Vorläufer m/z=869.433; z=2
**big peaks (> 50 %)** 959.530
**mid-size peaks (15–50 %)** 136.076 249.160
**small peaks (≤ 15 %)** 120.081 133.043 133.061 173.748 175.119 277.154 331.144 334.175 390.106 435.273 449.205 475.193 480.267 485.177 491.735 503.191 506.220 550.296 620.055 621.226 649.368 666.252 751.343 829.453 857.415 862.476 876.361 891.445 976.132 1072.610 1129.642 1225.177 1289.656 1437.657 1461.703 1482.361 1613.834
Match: YLGDC[+57.0215]GLPNVVDFIR - confident
Molecular formula: C78H120N20O23S; Calculated monoisotopic mass: 1736.8556 Da; Share of listed intensity explained: 88%; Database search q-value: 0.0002; Species: Trypanosoma brucei; Neutral mass: 1736.851 Da; Order taken from the database: Y1-L2, N9-V10, F13-I14
Ion assignments:
Imm-F	120.08
Imm-C(cam)	133.04
Imm-Y	136.08
y1	175.12
a2	249.16
b2	277.15
internal C[+57.0215]GL	331.14
b3	334.18
internal GDC[+57.0215]G	390.11
y3	435.27
b4	449.21
y8++	480.27
y4	550.30
y5	649.37
b6	666.25
y7	862.48
y8	959.53
y9	1072.61
y10	1129.64
y11	1289.66
y13	1461.70

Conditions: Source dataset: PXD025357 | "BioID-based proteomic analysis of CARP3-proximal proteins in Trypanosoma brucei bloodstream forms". The sample is from Trypanosoma brucei. Recorded for this sample: material: cells; time: bloodstream form. Digestion: trypsin. Note that the instrument was Q Exactive. These are deconvoluted peaks, so an ion of higher charge, the precursor included, can appear at its 1+ m/z.